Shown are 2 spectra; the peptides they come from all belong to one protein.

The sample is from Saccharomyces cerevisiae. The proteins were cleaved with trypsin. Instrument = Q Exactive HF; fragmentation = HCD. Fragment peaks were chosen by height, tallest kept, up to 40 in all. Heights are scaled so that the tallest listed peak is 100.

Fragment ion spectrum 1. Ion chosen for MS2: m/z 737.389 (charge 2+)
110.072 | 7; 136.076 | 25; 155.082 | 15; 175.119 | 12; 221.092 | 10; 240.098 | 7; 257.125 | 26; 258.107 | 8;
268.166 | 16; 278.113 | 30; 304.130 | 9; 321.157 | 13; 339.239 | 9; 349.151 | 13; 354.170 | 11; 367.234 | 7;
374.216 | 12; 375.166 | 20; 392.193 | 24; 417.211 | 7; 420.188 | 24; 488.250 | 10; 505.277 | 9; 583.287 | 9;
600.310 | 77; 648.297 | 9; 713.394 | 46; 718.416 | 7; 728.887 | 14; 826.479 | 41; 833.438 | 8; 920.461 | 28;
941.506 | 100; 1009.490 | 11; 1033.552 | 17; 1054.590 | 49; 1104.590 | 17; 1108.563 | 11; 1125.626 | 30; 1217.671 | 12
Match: YGGAAIDILPEAQR
Estimated confidence: 0.99
Identified fragments: {"175.119": "y1", "374.216": "y3", "600.310": "y5", "713.394": "y6", "826.479": "y7", "941.506": "y8", "1054.590": "y9", "1125.626": "y10", "221.092": "b2", "278.113": "b3", "349.151": "b4", "420.188": "b5", "648.297": "b7", "583.287": "y5-NH3", "321.157": "a4", "392.193": "a5", "257.125": "internal GGAA", "136.076": "imm(Y)"}

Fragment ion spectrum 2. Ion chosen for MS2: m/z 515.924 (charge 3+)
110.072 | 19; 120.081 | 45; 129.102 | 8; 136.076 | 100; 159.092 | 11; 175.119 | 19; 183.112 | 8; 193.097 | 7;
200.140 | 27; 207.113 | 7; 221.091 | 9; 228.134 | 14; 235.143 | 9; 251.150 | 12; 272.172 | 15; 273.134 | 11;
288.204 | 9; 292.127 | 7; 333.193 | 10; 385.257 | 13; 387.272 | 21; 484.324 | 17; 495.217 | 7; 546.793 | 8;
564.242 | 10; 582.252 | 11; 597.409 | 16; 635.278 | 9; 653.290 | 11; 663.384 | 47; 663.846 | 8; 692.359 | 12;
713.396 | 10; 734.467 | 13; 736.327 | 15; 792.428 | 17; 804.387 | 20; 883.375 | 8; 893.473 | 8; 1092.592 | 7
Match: HLDESATEFEVLR
Estimated confidence: 0.99
Identified fragments: {"175.119": "y1", "288.204": "y2", "387.272": "y3", "663.384": "y5", "792.428": "y6", "893.473": "y7", "251.150": "b2", "495.217": "b4", "582.252": "b5", "653.290": "b6", "883.375": "b8", "564.242": "b5-H2O", "635.278": "b6-H2O", "736.327": "b7-H2O", "110.072": "imm(H)", "120.081": "imm(F)"}

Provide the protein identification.
C-1-tetrahydrofolate synthase, cytoplasmic (ADE3, P07245).

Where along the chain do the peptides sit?
HLDESATEFEVLR (70-82), YGGAAIDILPEAQR (846-859).

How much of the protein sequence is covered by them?
3%, that is 27 of 946 residues.